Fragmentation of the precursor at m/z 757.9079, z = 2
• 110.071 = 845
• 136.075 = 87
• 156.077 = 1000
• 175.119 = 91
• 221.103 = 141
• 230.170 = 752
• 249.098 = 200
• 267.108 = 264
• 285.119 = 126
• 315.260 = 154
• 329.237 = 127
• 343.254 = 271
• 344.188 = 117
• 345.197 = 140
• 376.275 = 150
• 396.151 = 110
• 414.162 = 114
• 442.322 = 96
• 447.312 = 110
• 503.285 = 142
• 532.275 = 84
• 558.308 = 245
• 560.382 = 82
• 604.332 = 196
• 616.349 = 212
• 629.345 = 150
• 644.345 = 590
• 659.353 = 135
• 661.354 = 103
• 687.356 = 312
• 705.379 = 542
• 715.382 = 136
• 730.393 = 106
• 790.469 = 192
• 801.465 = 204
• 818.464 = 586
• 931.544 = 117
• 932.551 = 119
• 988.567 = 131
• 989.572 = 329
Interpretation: [TMT6plex]-IC[Carbamidomethyl]TTLIGLEEH, probability 0.99
Modifications: a TMT 6/10/11-plex tag on the N-terminus and carbamidomethylation on C2
Formula: C63[13C]4H112N15[15N]O21S
Theoretical neutral mass: 1513.8013 Da
Mass error: -0.0 ppm
Explained intensity: 59%
From protein: Triokinase/FMN cyclase (Tkfc, Q8VC30)
Organism: Mus musculus
Cleavage: one end was not made by the enzyme
Stretches of unproven order: none
Ions assigned: immonium H 110.071, y(1) 156.077, whole tag 230.170, y(2)-18 267.108, y(2) 285.119, a(1) 315.260, b(1) 343.254, y(3)-18 396.151, y(3) 414.162, b(2) 503.285, b(3) 604.332, b(4) 705.379, a(5) 790.469, b(5) 818.464, b(6) 931.544, b(6) 13C 932.551, b(7) 988.567

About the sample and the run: The specimen is from Mus musculus. Liver lysed in SDS buffer with light iodoacetamide, DTT reduction and heavy iodoacetamide alkylation, TCA precipitation, Lys-C/trypsin digestion, TMT10plex labelling, high-pH reverse-phase fractionation into 7 fractions, nanoLC-MS/MS on Orbitrap Astral. Sample details: material: liver; mixed tmt channels: wild type and ob/ob liver. Protein cleavage by trypsin. Acquired on Orbitrap Astral. Where isotope peaks gave a fragment's charge, it was converted to its singly charged m/z.